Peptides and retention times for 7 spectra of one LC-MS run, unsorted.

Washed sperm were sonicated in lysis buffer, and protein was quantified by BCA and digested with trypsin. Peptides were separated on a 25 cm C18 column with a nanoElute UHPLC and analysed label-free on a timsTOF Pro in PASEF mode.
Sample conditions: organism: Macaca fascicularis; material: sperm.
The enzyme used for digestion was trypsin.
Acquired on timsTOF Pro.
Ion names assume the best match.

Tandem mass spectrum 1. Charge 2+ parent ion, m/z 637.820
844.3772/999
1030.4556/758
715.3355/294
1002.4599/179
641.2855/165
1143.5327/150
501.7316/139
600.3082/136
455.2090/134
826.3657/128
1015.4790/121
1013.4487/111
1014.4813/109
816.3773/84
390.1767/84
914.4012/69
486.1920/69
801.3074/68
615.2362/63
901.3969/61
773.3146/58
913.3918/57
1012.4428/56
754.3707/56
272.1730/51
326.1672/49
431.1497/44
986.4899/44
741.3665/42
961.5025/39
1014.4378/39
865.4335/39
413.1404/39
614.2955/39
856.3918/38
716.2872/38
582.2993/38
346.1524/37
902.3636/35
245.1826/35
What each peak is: 245.1826 y2; 390.1767 b3; 600.3082 b5; 715.3355 b6; 844.3772 b7; 1030.4556 b8; 1143.5327 b9; 582.2993 b5-18; 826.3657 b7-18; 1012.4428 b8-18; 816.3773 a7; 1002.4599 a8; 326.1672 int. PID; 431.1497 int. DQ[Deamidated]W; 455.2090 int. PIDQ[Deamidated]; 486.1920 int. C[Carbamidomethyl]PID; 641.2855 int. PIDQ[Deamidated]W; 754.3707 int. PIDQ[Deamidated]WI
Peptide candidates: {"KTC[Carbamidomethyl]PIDQ[Deamidated]WIL": "99%"}
Eluted at 58.0 min

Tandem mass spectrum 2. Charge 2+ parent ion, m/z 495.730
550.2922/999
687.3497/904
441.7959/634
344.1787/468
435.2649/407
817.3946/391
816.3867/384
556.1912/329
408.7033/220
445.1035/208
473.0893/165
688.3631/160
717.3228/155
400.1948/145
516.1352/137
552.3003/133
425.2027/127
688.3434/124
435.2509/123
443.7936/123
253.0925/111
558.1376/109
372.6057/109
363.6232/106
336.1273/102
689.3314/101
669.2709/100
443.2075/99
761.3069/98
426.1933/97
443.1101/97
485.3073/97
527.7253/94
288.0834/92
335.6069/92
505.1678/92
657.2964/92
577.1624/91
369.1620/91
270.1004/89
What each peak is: 435.2649 y3; 550.2922 y4; 687.3497 y5; 344.1787 y5^2; 816.3867 y6; 408.7033 y6^2; 556.1912 b5; 669.2709 b6; 443.2075 y7-18^2; 817.3946 y6 13C
Peptide candidates: {"SSEHDIFR": "99%"}
Eluted at 15.3 min

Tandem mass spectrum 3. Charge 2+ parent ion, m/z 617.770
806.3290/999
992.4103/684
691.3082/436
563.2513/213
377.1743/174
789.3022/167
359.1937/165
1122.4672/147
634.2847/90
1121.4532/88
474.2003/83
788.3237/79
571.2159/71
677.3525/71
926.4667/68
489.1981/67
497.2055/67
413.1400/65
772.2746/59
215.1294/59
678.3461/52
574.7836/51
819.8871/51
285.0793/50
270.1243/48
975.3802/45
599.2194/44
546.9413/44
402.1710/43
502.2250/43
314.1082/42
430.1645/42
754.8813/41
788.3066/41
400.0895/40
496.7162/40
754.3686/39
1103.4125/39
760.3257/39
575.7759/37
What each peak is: 377.1743 y3; 563.2513 y4; 634.2847 y5; 691.3082 y6; 806.3290 y7; 992.4103 y8; 1121.4532 y9; 788.3237 y7-18; 789.3022 y7-17; 975.3802 y8-17; 402.1710 int. GAWS; 430.1645 int. WN[Deamidated]GA
Peptide candidates: {"IEWN[Deamidated]GAWSDR": "99%"}
Eluted at 37.0 min

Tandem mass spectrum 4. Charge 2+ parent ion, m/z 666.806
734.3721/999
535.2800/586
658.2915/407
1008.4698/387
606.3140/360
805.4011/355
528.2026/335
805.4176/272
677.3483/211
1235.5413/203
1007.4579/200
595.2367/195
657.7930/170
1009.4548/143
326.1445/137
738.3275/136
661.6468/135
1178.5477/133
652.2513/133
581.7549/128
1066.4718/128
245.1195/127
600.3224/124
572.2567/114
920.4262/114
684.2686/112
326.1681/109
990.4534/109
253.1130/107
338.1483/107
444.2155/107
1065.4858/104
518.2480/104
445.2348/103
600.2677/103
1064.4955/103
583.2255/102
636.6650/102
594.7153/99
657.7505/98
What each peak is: 535.2800 y5; 606.3140 y6; 677.3483 y7; 734.3721 y8; 805.4176 y9; 920.4262 y10; 1007.4579 y11; 1064.4955 y12; 1178.5477 y13; 1235.5413 y14; 326.1445 b4; 528.2026 b6; 518.2480 y5-17; 990.4534 y11-17; 657.7930 parent-18^2; 658.2915 parent-17^2
Peptide candidates: {"PGNGSDAGAASTTAR": "99%"}
Eluted at 33.7 min

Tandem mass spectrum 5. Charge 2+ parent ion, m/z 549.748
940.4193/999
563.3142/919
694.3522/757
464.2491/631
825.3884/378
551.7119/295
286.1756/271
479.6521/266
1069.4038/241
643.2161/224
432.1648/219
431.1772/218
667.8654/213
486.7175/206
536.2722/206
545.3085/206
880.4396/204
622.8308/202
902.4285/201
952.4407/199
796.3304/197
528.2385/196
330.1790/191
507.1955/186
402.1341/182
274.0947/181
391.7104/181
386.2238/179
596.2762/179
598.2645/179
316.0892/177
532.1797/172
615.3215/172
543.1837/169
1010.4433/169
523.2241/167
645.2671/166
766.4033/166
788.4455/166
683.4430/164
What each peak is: 464.2491 y4; 563.3142 y5; 694.3522 y6; 825.3884 y7; 940.4193 y8; 274.0947 b3; 545.3085 y5-18
Peptide candidates: {"ASDMMVSVMK": "99%"}
Eluted at 58.2 min

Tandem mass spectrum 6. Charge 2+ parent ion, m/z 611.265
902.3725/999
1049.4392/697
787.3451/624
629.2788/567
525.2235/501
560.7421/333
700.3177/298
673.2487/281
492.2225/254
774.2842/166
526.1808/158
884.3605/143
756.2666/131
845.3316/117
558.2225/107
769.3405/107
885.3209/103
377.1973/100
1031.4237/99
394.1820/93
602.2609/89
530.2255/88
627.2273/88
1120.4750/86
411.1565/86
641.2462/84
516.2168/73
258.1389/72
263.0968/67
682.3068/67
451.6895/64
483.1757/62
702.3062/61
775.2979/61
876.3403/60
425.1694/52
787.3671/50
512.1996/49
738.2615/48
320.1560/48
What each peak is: 377.1973 y3; 492.2225 y4; 629.2788 y5; 700.3177 y6; 787.3451 y7; 902.3725 y8; 451.6895 y8^2; 1049.4392 y9; 525.2235 y9^2; 1120.4750 y10; 560.7421 y10^2; 320.1560 b3; 845.3316 b8; 258.1389 y2-18; 682.3068 y6-18; 769.3405 y7-18; 884.3605 y8-18; 1031.4237 y9-18; 516.2168 y9-18^2; 602.2609 parent-18^2; 263.0968 int. FD; 411.1565 int. DSAH; 425.1694 int. AHDT; 483.1757 int. HDTE
Peptide candidates: {"TAFDSAHDTEK": "99%"}
Eluted at 7.4 min

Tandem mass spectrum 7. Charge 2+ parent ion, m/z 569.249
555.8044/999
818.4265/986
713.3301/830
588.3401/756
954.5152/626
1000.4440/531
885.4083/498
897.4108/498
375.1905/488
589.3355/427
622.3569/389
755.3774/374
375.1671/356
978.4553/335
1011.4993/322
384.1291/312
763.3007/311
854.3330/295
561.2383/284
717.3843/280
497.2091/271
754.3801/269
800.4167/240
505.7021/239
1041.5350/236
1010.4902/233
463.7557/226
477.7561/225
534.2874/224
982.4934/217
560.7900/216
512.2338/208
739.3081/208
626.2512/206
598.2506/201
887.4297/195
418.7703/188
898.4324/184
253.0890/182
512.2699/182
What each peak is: 375.1905 y4; 754.3801 y7; 885.4083 y8; 1000.4440 y9; 253.0890 b2; 384.1291 b3; 497.2091 b4; 626.2512 b5; 763.3007 b6
Peptide candidates: {"HDMLEHGGNK": "99%"}
Eluted at 8.4 min